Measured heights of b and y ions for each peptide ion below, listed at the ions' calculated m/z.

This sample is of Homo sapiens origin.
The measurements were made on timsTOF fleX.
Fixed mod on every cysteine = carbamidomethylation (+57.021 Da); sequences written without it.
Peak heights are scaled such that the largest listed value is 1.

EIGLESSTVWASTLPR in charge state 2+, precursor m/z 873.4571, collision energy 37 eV
mz 644.37 intens 1.000 (y6)
mz 573.34 intens 0.761 (y5)
mz 486.30 intens 0.704 (y4)
mz 272.17 intens 0.697 (y2)
mz 1117.60 intens 0.690 (y10)
mz 542.28 intens 0.563 (b5)
mz 830.45 intens 0.528 (y7)
mz 385.26 intens 0.479 (y3)
mz 1173.58 intens 0.437 (b11)
mz 413.24 intens 0.430 (b4)
mz 243.13 intens 0.423 (b2)
mz 1333.67 intens 0.401 (y12)
mz 1474.74 intens 0.401 (b14)
mz 716.35 intens 0.394 (b7)
mz 817.39 intens 0.394 (b8)
mz 629.31 intens 0.380 (b6)
mz 916.46 intens 0.268 (b9)
mz 1204.63 intens 0.211 (y11)
mz 1030.57 intens 0.162 (y9)
mz 929.52 intens 0.063 (y8)

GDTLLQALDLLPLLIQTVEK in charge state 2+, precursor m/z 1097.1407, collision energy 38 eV
mz 812.45 intens 1.000 (b8)
mz 927.48 intens 0.827 (b9)
mz 476.27 intens 0.716 (y4)
mz 628.33 intens 0.716 (b6)
mz 1040.64 intens 0.716 (y9)
mz 830.50 intens 0.704 (y7)
mz 604.33 intens 0.667 (y5)
mz 1040.56 intens 0.543 (b10)
mz 1153.72 intens 0.358 (y10)
mz 1153.65 intens 0.111 (b11)

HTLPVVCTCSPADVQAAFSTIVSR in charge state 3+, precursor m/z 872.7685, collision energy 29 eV
mz 474.30 intens 1.000 (y4)
mz 647.39 intens 0.990 (b6)
mz 868.91 intens 0.990 (b16++)
mz 1178.08 intens 0.810 (b22++)
mz 647.34 intens 0.791 (y12++)
mz 1021.48 intens 0.733 (b19++)
mz 769.36 intens 0.686 (b14++)
mz 719.83 intens 0.562 (b13++)
mz 352.20 intens 0.552 (b3)
mz 662.38 intens 0.524 (y6)
mz 951.53 intens 0.505 (y9)
mz 880.49 intens 0.448 (y8)
mz 977.96 intens 0.438 (b18++)
mz 575.35 intens 0.381 (y5)
mz 1079.58 intens 0.352 (y10)
mz 905.44 intens 0.343 (y17++)
mz 809.45 intens 0.248 (y7)
mz 1155.53 intens 0.229 (b10)
mz 361.22 intens 0.200 (y3)
mz 904.43 intens 0.095 (b17++)

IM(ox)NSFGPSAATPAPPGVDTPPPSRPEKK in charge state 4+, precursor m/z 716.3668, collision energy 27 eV
mz 609.27 intens 1.000 (b5)
mz 841.49 intens 0.785 (y7)
mz 885.48 intens 0.742 (y17++)
mz 992.45 intens 0.742 (b10)
mz 936.00 intens 0.699 (y18++)
mz 752.91 intens 0.656 (y14++)
mz 921.41 intens 0.634 (b9)
mz 836.95 intens 0.591 (y16++)
mz 1093.50 intens 0.570 (b11)
mz 801.44 intens 0.473 (y15++)
mz 1035.59 intens 0.258 (y9)
mz 850.38 intens 0.108 (b8)
mz 938.54 intens 0.097 (y8)

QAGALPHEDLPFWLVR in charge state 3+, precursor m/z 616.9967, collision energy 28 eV
mz 704.87 intens 1.000 (y11++)
mz 573.35 intens 0.699 (y4)
mz 409.24 intens 0.682 (y6++)
mz 825.44 intens 0.513 (y14++)
mz 860.96 intens 0.487 (y15++)
mz 387.27 intens 0.389 (y3)
mz 930.56 intens 0.292 (y7)
mz 817.47 intens 0.283 (y6)
mz 720.42 intens 0.221 (y5)

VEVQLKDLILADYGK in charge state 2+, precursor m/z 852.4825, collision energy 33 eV
mz 697.42 intens 1.000 (b6)
mz 1376.78 intens 0.764 (y12)
mz 925.54 intens 0.699 (b8)
mz 779.43 intens 0.667 (y7)
mz 892.51 intens 0.548 (y8)

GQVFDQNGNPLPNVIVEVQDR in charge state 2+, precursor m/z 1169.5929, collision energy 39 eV
mz 1480.72 intens 1.000 (b14)
mz 1168.63 intens 0.826 (y10)
mz 646.32 intens 0.802 (y5)
mz 432.22 intens 0.674 (b4)
mz 789.35 intens 0.616 (b7)
mz 547.25 intens 0.604 (b5)
mz 858.47 intens 0.430 (y7)
mz 960.42 intens 0.430 (b9)
mz 418.20 intens 0.407 (y3)
mz 745.38 intens 0.372 (y6)
mz 1378.77 intens 0.267 (y12)
mz 1170.55 intens 0.221 (b11)

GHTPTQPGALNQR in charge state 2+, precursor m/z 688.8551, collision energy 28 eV
mz 530.30 intens 1.000 (y4)
mz 755.42 intens 1.000 (y7)
mz 883.47 intens 0.957 (y8)
mz 1081.57 intens 0.739 (y10)
mz 1182.62 intens 0.638 (y11)
mz 296.14 intens 0.580 (b3)
mz 622.29 intens 0.580 (b6)

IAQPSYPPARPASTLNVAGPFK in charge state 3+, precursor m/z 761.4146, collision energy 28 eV
mz 985.53 intens 1.000 (y19++)
mz 313.19 intens 0.830 (b3)
mz 811.95 intens 0.638 (y16++)
mz 937.00 intens 0.472 (y18++)
mz 448.26 intens 0.362 (y4)
mz 618.36 intens 0.298 (y6)
mz 660.34 intens 0.291 (b6)
mz 410.24 intens 0.259 (b4)
mz 541.29 intens 0.238 (b10++)
mz 714.90 intens 0.238 (y14++)
mz 1049.56 intens 0.230 (y20++)
mz 519.29 intens 0.227 (y5)
mz 757.39 intens 0.223 (b7)
mz 917.99 intens 0.216 (b18++)
mz 391.23 intens 0.213 (y3)
mz 1085.08 intens 0.206 (y21++)
mz 497.27 intens 0.170 (b5)
mz 893.49 intens 0.163 (y17++)
mz 763.43 intens 0.128 (y15++)
mz 679.38 intens 0.121 (y13++)
mz 732.40 intens 0.064 (y7)

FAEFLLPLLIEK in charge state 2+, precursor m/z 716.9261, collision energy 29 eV
mz 712.46 intens 1.000 (y6)
mz 825.54 intens 0.743 (y7)
mz 348.16 intens 0.721 (b3)
mz 615.41 intens 0.443 (y5)
mz 495.22 intens 0.432 (b4)
mz 608.31 intens 0.404 (b5)
mz 938.63 intens 0.366 (y8)
mz 1085.70 intens 0.328 (y9)
mz 1157.70 intens 0.284 (b10)
mz 1044.61 intens 0.279 (b9)
mz 721.39 intens 0.257 (b6)
mz 1286.74 intens 0.120 (b11)
mz 1214.74 intens 0.104 (y10)

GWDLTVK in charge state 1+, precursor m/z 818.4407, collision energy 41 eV
mz 460.31 intens 1.000 (y4)
mz 359.14 intens 0.892 (b3)
mz 472.22 intens 0.892 (b4)
mz 575.34 intens 0.554 (y5)
mz 573.27 intens 0.527 (b5)
mz 761.42 intens 0.338 (y6)
mz 672.34 intens 0.270 (b6)